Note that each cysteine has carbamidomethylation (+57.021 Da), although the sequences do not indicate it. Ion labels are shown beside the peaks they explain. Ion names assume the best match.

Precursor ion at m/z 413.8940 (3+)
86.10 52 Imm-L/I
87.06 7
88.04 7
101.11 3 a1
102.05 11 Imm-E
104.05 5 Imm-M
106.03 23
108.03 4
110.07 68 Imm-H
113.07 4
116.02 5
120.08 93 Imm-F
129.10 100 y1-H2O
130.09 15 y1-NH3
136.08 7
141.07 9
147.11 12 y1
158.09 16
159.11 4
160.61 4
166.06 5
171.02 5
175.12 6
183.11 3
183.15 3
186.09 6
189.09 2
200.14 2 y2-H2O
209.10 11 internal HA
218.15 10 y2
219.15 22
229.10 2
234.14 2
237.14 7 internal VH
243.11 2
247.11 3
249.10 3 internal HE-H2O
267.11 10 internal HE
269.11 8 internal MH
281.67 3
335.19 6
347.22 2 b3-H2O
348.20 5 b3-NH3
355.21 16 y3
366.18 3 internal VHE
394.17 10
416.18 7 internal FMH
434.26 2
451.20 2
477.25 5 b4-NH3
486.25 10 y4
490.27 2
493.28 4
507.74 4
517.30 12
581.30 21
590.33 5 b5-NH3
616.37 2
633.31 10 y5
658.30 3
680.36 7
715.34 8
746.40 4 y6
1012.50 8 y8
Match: KVHELFMHAK
ID confidence: 0.99
Other contenders: nothing close
Modified residues: none; Error: +0.6 ppm; Bonds covered: 7 of 9; Neutral mass: 1238.660 Da; Order not fixed by the main ion series: K1-V2, H3-E4

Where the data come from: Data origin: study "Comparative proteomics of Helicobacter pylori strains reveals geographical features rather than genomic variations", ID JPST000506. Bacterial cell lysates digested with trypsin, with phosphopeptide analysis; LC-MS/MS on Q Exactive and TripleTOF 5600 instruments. The sample: organism: Helicobacter pylori. The digestion used trypsin.